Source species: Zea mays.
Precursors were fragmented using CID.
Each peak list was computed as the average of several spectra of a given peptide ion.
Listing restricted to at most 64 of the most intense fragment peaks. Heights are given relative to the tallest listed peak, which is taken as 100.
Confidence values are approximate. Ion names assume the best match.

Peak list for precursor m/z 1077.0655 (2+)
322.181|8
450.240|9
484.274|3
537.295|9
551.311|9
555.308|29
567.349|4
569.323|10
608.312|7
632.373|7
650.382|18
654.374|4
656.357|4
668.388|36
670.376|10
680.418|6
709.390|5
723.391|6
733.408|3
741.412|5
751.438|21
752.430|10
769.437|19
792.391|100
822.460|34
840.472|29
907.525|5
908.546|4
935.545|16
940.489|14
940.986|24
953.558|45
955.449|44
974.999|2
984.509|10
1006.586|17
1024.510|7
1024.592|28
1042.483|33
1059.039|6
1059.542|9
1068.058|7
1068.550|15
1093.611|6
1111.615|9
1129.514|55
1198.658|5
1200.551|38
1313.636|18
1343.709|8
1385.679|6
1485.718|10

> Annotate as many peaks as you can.
ion	m/z
y2 +FR	322.181
y4 +GA	450.240
y6 +SA	608.312
y8 +PS	792.391
y9 +Y	955.449
y10 +S	1042.483
y11 +S	1129.514
y12 +A	1200.551
y13 +L	1313.636
y15 +TA	1485.718
y19^2	940.489
b5	484.274
b6 +A	555.308
b7 +L	668.388
b8 +T	769.437
b9 +A	840.472
b10 +L	953.558
b11 +A	1024.592
b12 +S	1111.615
b13 +S	1198.658
y20-18^2	974.999
b6-18	537.295
b7-18	650.382
b9-18	822.460
b10-18	935.545
b11-18	1006.586
b12-18	1093.611
b14-18	1343.709
parent-18^2	1068.058
parent-17^2	1068.550
int(PIALTA)	567.349
y19^2 13C	940.986

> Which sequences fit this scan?
VSSPIALTALASSYPSSAGAFR (high)

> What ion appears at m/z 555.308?
m/z 555.308 is identified as b6, representing the first 6 residues (VSSPIA), charge 1+.

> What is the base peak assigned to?
For m/z 792.391, the assignment is y8: the last 8 residues (PSSAGAFR), charge 1+.